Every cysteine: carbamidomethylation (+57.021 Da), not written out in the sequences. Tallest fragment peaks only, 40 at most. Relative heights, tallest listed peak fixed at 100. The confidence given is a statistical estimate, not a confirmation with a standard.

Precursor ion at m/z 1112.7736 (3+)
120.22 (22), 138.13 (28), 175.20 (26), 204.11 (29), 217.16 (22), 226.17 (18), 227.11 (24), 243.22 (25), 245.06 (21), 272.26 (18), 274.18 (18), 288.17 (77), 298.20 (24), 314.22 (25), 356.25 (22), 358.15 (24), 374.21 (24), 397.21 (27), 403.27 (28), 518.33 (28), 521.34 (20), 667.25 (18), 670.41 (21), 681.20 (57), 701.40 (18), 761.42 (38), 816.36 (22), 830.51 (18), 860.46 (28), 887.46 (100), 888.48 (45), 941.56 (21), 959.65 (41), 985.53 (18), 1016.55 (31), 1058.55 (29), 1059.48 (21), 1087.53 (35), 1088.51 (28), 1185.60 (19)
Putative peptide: LEDEEEDVVIEDFEEDSEAEGS[Phospho]GGEDDIR
Match probability: 99%
Other candidates: none in contention
Molecular formula: C132H199N32O67P
Calculated mass: 3335.2886 Da
Intensity explained: 60%
Backbone bonds with an ion: 12 of 28
Protein match: Telomerase-binding protein EST1A (SMG6, Q86US8)
Protein positions: 1175-1203
Peak assignments: 120.22 imm. F, 175.20 y1, 243.22 b2, 288.17 y2, 358.15 b3, 403.27 y3, 518.33 y4, 701.40 y13++, 761.42 y7, 830.51 y8-H3PO4, 860.46 b7, 887.46 y9-H3PO4, 888.48 y9-H3PO4 isotope, 959.65 b16-H2O++ or b8, 985.53 y9, 1016.55 y10-H3PO4, 1058.55 b9, 1059.48 b9 isotope, 1087.53 y11-H3PO4, 1088.51 y11-H3PO4 isotope, 1185.60 y11

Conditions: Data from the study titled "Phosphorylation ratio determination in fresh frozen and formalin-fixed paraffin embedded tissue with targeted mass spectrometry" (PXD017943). The origin of the sample is Homo sapiens. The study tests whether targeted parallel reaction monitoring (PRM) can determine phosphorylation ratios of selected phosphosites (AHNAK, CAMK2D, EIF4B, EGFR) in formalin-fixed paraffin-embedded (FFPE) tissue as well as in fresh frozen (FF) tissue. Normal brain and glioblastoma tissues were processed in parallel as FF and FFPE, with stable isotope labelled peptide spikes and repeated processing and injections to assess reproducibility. Acquired on Orbitrap Fusion Lumos. Fragment masses are of low resolution, good to about 0.5 m/z.